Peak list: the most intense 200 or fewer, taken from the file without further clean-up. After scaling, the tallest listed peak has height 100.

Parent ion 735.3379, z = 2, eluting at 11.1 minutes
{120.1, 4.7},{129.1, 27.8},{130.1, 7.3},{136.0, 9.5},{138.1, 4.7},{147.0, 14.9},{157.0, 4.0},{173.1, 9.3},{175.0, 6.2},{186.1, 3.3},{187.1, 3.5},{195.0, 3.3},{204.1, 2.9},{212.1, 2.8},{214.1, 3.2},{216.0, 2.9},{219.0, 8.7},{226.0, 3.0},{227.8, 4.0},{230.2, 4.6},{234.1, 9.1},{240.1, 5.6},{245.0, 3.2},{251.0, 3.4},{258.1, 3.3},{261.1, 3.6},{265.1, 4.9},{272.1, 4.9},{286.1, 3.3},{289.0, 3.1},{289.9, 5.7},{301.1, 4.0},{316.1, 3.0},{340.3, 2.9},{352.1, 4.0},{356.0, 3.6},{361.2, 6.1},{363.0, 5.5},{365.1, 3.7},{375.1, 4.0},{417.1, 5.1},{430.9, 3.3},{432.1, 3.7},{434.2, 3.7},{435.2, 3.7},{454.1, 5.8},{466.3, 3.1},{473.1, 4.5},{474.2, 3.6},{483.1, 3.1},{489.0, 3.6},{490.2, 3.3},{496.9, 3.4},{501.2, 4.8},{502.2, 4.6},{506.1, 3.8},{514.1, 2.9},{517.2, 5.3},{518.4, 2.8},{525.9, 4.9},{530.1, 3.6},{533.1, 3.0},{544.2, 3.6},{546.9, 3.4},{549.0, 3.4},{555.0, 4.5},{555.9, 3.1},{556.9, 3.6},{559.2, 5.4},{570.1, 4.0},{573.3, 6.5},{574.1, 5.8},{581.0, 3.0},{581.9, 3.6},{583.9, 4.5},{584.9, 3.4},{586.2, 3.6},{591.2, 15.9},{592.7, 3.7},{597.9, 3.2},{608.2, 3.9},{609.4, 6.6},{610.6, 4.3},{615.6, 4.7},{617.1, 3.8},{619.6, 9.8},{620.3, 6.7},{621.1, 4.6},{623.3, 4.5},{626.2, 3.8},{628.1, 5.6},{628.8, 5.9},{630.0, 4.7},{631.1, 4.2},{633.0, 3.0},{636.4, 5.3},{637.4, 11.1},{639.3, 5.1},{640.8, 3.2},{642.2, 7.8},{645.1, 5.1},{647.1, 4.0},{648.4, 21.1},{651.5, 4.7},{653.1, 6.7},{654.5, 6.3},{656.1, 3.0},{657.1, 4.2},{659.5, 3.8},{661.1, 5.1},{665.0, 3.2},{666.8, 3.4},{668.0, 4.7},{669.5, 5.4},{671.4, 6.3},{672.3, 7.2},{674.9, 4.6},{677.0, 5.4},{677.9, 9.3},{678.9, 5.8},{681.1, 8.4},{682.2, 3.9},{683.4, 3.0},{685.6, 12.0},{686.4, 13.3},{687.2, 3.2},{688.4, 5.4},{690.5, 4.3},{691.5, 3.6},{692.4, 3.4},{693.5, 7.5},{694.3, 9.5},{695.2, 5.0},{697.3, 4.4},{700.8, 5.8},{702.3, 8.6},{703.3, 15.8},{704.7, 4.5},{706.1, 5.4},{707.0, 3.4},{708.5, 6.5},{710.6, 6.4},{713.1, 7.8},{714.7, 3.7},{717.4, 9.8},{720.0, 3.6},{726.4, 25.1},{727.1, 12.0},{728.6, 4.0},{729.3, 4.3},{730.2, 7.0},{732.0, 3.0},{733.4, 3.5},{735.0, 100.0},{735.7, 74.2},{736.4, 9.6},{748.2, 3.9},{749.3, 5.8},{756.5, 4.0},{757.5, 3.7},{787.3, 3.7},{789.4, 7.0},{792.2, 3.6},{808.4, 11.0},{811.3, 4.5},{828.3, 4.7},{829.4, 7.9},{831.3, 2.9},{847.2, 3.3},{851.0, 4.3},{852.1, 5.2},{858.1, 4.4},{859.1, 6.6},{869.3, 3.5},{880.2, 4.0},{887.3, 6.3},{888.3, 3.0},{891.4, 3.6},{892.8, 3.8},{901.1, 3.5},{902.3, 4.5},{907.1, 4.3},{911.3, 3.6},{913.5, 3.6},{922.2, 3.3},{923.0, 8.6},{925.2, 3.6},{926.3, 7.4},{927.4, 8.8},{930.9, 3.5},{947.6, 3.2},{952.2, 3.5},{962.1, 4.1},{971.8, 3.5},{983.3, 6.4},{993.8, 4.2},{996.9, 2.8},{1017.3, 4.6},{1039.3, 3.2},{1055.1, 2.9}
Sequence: SSGGPTGHFSTGYSK (very strong, 99%)
Monoisotopic mass: 1468.6583 Da | Error: +2.0 ppm | Residues whose order the peaks leave open: P5-G7, S10-T11, G12-Y13, S14-K15
Fragment matches: 120.1 imm F; 129.1 y1-H2O+; 136.0 imm Y; 147.0 y1+ or a2+; 175.0 b2+; 204.1 a3+; 214.1 b3-H2O+; 234.1 y2+; 454.1 y4+; 544.2 b7+; 591.2 y11++; 642.2 y6+; 648.4 y13++; 726.4 prec-H2O++; 727.1 prec-NH3++; 789.4 y7+

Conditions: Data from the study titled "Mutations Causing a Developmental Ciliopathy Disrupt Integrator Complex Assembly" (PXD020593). The study's record names Drosophila melanogaster and Homo sapiens. The sample: strain: S2. The proteins underwent trypsin digestion. Spectra from Orbitrap Fusion. Fragment masses are of low resolution, good to about 0.5 m/z.